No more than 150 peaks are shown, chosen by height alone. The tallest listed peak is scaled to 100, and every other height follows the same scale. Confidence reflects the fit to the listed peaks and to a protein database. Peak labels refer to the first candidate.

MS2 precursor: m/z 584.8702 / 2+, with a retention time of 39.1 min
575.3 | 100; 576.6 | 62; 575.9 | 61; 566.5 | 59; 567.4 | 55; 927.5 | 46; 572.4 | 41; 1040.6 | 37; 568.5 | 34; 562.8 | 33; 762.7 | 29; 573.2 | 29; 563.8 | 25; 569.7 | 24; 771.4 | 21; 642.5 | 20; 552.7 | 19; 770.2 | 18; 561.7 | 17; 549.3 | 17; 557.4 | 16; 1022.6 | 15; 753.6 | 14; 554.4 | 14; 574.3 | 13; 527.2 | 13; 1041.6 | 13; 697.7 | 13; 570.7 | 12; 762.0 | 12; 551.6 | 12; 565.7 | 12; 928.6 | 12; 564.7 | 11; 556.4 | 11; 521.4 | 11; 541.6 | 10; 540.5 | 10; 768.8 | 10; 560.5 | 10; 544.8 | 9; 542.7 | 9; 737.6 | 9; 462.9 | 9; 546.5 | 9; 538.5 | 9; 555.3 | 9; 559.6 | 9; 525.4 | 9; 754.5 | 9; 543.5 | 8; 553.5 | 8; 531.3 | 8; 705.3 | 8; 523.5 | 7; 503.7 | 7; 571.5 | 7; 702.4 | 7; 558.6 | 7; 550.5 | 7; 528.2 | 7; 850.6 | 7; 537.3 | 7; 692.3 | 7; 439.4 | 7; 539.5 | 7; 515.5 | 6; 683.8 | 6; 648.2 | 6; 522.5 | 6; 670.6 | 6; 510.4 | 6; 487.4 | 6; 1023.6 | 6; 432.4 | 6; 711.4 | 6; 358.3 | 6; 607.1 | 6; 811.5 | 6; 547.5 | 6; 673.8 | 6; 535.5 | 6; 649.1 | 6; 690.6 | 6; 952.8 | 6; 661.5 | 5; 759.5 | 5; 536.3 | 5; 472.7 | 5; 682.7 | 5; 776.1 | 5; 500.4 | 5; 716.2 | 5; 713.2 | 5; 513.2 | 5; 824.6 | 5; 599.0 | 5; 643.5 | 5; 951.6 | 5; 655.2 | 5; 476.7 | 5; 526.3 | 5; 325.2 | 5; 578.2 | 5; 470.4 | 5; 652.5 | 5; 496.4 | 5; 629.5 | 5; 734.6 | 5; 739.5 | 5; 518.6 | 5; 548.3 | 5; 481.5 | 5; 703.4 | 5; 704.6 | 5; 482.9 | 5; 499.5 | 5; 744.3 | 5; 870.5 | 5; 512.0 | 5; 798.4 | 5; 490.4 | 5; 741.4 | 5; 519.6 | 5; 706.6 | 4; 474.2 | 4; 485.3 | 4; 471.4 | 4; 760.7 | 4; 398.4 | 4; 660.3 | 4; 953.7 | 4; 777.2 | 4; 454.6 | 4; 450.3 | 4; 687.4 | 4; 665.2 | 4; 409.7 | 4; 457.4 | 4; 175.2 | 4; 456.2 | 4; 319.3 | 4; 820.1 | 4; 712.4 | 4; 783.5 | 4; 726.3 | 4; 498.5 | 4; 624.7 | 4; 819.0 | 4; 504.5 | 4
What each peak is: 319.3 is y3 +TAK; 432.4 is y4 +L; 642.5 is y6 +PI; 771.4 is y7 +E; 870.5 is y8 +V; 927.5 is y9 +G; 1040.6 is y10 +L; 527.2 is b5; 737.6 is b7 +PI; 850.6 is b8 +L; 951.6 is b9 +T; 1022.6 is b10 +A; 575.9 is precursor-H2O++; 643.5 is y6 isotope; 928.6 is y9 isotope; 1041.6 is y10 isotope
Putative IDs:
* KLGVEPILTAK, probability 0.99
Mods: none
Elemental formula: C54H97N13O15
Precursor mass error: +2.7 ppm
Share of listed intensity explained: 17%
Backbone bonds with an ion: 9 of 10
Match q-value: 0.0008
Residues the ladder does not order: P6-I7

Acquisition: Organism: Magallana gigas. Sample conditions: material: gill mitochondria. For digestion, trypsin was used. Method used for fragmentation: CID. Fragment masses are of low resolution, good to about 0.5 m/z.